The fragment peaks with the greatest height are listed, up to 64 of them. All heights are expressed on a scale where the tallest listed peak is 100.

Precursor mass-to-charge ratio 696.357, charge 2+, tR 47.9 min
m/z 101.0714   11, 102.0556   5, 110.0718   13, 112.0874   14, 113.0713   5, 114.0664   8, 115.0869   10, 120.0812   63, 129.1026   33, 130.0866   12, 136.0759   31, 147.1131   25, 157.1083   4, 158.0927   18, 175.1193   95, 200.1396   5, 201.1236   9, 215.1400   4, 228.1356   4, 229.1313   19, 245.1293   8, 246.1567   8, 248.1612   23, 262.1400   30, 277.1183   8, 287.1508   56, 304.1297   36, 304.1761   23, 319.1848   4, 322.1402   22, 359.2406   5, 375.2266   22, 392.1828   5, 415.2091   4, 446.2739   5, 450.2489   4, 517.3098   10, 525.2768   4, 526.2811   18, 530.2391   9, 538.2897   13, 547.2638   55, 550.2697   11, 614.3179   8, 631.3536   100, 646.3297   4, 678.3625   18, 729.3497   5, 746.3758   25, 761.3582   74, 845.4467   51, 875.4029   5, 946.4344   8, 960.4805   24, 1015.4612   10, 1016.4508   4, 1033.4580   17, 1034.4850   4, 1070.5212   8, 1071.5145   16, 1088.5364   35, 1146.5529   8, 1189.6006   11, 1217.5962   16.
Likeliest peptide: FRQDVDNASLAR
Assignment confidence: high
Elemental formula: C58H94N20O20
Share of listed intensity explained: 69%
Cleavages seen: 10 of 11
Protein's organism: Homo sapiens
Peaks accounted for:
m/z 101.07: immonium Q
m/z 112.09: immonium R-NH3
m/z 120.08: immonium F
m/z 157.11: y1-H2O
m/z 158.09: y1-NH3
m/z 175.12: y1
m/z 201.12: int(SL)
m/z 229.13: y2-NH3
m/z 246.16: y2
m/z 287.15: b2-NH3
m/z 304.18: b2
m/z 359.24: y3
m/z 415.21: b3-NH3
m/z 446.27: y4
m/z 517.31: y5
m/z 530.24: b4-NH3
m/z 547.26: b4
m/z 614.32: y6-NH3
m/z 631.35: y6
m/z 646.33: b5
m/z 729.35: y7-NH3
m/z 746.38: y7
m/z 761.36: b6
m/z 845.45: y8
m/z 875.40: b7
m/z 946.43: b8
m/z 960.48: y9
m/z 1015.46: b9-H2O
m/z 1016.45: b9-NH3
m/z 1033.46: b9
m/z 1070.52: y10-H2O
m/z 1071.51: y10-NH3
m/z 1088.54: y10
m/z 1146.55: b10
m/z 1189.60: a11
m/z 1217.60: b11

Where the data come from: Taxon: Homo sapiens. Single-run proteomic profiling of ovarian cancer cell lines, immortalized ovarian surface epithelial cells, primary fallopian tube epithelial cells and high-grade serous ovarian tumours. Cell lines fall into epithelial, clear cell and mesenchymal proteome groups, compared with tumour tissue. The sample: material: cell line; strain: HEYA8. Fragmentation = HCD.